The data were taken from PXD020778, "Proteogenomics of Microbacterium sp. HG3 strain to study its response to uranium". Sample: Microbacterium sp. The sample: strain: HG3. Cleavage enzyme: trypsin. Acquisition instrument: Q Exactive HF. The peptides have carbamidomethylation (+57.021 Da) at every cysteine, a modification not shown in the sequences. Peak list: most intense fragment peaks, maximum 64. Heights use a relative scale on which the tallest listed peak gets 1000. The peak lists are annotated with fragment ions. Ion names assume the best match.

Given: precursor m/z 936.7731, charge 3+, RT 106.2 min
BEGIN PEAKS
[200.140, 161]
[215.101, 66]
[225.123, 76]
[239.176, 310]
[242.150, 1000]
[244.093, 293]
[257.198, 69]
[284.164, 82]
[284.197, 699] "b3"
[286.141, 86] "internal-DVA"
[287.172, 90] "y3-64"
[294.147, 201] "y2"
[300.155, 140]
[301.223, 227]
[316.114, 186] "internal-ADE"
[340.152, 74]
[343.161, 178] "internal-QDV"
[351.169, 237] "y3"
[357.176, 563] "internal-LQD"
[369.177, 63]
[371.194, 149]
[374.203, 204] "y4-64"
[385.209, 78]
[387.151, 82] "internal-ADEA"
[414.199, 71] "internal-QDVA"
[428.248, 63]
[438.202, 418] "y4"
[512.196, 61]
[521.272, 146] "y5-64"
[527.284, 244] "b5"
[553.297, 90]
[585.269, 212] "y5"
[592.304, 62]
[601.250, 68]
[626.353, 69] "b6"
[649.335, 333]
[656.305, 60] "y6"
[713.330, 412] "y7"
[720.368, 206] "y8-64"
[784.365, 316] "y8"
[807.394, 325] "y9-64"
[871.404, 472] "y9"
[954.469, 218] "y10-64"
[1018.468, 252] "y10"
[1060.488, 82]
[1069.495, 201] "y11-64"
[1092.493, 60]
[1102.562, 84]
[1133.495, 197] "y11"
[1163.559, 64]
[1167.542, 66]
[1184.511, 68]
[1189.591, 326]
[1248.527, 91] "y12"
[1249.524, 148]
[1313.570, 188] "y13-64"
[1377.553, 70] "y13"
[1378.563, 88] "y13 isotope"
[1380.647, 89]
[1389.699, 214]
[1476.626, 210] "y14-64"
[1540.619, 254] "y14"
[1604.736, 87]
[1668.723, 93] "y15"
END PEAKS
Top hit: GLLQDVADEAKKYEDDFSAGAFSGM[Oxidation]K
Conf.: high
Chemical formula: C122H186N30O44S
Calculated mass: 2807.2960 Da
Precursor error: +0.5 ppm
Intensity explained: 61%
Bond coverage: 17 of 25
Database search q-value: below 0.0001
Order not shown by the fragments: G1-L3, Q4-D5, A7-K11, M25-K26